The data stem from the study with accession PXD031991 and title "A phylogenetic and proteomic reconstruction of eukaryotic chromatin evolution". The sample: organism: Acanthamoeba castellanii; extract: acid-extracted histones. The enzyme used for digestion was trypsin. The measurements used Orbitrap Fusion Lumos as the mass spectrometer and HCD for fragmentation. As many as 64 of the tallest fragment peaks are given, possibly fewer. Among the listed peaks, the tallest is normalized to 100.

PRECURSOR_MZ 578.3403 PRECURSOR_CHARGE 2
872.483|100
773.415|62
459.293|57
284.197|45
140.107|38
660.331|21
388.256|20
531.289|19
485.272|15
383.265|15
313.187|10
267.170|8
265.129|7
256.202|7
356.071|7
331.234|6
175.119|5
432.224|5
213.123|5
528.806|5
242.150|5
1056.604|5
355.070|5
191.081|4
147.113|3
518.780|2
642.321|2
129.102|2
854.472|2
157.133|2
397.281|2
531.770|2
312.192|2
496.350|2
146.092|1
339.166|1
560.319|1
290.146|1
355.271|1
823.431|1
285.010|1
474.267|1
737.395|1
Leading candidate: VK(+56.03)VLEGK(+56.03)DR
Match confidence: 90%
Lower-ranked matches: nothing close
Modifications: propionylation on K2 and propionylation on K7
Theoretical neutral mass: 1154.6659 Da
Precursor mass error: +0.1 ppm
From protein: Small ribosomal subunit protein eS28 (rps28e, A0A060HNZ5)
Protein positions: 33-41
Residues whose order the peaks leave open: none
Ion assignments: 872.483: y7 | 773.415: y6 | 284.197: b2 | 660.331: y5 | 531.289: y4 | 383.265: b3 | 267.170: b2-17 | 256.202: a2 | 175.119: y1 | 528.806: y8(2+) | 242.150: internal GK(+56.03) | 1056.604: y8 | 642.321: y5-18 | 854.472: y7-18 | 397.281: internal K(+56.03)VL | 496.350: b4 | 290.146: y2 | 355.271: a3 | 474.267: y3